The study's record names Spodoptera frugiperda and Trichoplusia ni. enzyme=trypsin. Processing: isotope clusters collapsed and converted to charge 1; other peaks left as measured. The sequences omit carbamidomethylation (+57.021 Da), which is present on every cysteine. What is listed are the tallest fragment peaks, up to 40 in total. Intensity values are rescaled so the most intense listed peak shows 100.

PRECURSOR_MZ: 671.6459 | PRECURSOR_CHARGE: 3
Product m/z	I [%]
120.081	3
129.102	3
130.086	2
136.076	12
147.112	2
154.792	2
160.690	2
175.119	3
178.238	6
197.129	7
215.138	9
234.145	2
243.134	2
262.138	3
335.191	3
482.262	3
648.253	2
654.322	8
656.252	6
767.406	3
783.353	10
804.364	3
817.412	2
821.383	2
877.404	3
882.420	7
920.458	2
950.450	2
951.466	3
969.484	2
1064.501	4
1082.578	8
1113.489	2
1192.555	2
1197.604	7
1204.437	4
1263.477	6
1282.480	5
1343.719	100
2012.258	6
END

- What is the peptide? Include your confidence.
  EIEPSHQFYVN[Deamidated]DAFTSK (good)

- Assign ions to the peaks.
  y1 +K: 147.112
y2 +S: 234.145
y3 +T: 335.191
y4 +F: 482.262
y7 +N[Deamidated]DA: 783.353
y8 +V: 882.420
y10 +FY: 1192.555
b2 +EI: 243.134
b7: 821.383
y1-H2O: 129.102
y1-NH3: 130.086
a2: 215.138
F immonium: 120.081
Y immonium: 136.076

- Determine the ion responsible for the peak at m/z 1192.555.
  It is y10 at m/z 1192.555: the last 10 residues (FYVNDAFTSK), charge 1+.

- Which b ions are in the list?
  b2 and b7.

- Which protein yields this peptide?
  Cullin-3 isoform X1 (LOC118273232, A0A9R0DAA4, Spodoptera frugiperda), residues 645 to 661 (not unique: other genes encoding it, 1).